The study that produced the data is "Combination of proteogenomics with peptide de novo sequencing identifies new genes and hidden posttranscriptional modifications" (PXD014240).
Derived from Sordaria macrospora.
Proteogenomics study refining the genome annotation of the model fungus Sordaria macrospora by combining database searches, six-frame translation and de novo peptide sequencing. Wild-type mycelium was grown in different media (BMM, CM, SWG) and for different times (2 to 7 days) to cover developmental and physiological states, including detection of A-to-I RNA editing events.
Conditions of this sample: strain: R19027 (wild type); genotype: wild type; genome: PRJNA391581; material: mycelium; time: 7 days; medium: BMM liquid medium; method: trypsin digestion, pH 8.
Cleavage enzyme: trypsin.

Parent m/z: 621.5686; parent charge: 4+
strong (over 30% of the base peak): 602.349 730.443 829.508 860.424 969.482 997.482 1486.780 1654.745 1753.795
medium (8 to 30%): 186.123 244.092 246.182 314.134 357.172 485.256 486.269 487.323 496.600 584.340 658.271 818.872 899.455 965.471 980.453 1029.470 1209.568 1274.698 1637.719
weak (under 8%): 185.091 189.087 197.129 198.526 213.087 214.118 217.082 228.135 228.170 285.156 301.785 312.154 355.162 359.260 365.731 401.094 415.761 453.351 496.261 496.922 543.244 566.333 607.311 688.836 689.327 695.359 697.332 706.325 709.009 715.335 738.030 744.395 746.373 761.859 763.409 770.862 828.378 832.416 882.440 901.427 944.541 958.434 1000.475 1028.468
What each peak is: 246.182 y2 +VK, 359.260 y3 +L, 487.323 y4 +Q, 602.349 y5 +D, 730.443 y6 +K, 365.731 y6^2, 829.508 y7 +V, 944.541 y8 +D, 1274.698 y11 +TTQ, 695.359 y12^2 +D, 1486.780 y13 +P, 496.261 y13^3, 217.082 b2 +DT, 486.269 b4 +LR, 746.373 b6 +PY, 860.424 b7 +N, 997.482 b8 +H, 1209.568 b10 +PD, 706.325 b12^2 +TT, 1654.745 b14 +QD, 1753.795 b15 +V, 709.009 b18^3 +KDQ, 228.170 y2-H2O, 584.340 y5-H2O, 312.154 b3-H2O, 980.453 b8-NH3, 697.332 b12-H2O^2, 761.859 b13-NH3^2, 1637.719 b14-NH3, 818.872 b14-H2O^2, 189.087 a2, 969.482 a8, 185.091 internal-PD-CO, 213.087 internal-PD, 244.092 internal-QD, 314.134 internal-PDT, 543.244 internal-PDTTQ, 658.271 internal-PDTTQD
Candidate peptides:
  DTLRPYNHPDTTQDVKDQLVK [secure, 99%]
Modified residues: none; Molecular formula: C107H171N31O37; Bond coverage: 15 of 20; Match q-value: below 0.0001; Neutral mass: 2482.245 Da